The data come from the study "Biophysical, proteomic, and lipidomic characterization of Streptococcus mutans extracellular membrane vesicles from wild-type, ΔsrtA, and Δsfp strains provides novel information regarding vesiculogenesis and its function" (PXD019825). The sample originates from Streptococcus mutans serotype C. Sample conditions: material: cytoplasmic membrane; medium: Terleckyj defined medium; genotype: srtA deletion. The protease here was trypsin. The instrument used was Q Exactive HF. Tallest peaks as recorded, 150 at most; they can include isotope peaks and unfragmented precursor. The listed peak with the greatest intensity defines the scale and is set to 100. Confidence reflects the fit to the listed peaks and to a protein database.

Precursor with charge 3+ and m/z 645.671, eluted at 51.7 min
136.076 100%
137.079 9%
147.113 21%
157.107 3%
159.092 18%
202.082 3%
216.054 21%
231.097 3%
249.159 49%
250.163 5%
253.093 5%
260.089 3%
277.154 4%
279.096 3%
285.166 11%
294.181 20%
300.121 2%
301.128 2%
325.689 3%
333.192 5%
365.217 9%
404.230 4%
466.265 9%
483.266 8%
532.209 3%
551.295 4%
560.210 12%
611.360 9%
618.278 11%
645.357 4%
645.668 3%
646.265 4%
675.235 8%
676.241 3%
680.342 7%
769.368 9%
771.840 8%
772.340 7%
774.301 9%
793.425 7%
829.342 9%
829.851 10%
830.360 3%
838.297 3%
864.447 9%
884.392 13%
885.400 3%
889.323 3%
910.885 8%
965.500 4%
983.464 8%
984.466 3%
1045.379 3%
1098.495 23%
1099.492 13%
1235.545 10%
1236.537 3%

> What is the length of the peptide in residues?
Residue count: 16.

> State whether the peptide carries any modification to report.
No modification to report.

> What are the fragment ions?
- y1 +K, 147.113
- y2 +W, 333.192
- y3 +A, 404.230
- y4 +F, 551.295
- y5 +E, 680.342
- y6 +L, 793.425
- y7 +A, 864.447
- y8 +T, 965.500
- b2 +RQ, 285.166
- b4 +PT, 483.266
- b5 +K, 611.360
- p^3, 645.668
- immonium W, 159.092

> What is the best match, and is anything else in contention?
  RQPTKTEETALEFAWK (firm, 99%)

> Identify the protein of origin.
Bifunctional purine biosynthesis protein PurH (purH, Q8DWK8), residues 396 to 411.

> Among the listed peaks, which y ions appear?
y1, y2, y3, y4, y5, y6, y7 and y8.

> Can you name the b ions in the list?
b2, b4 and b5.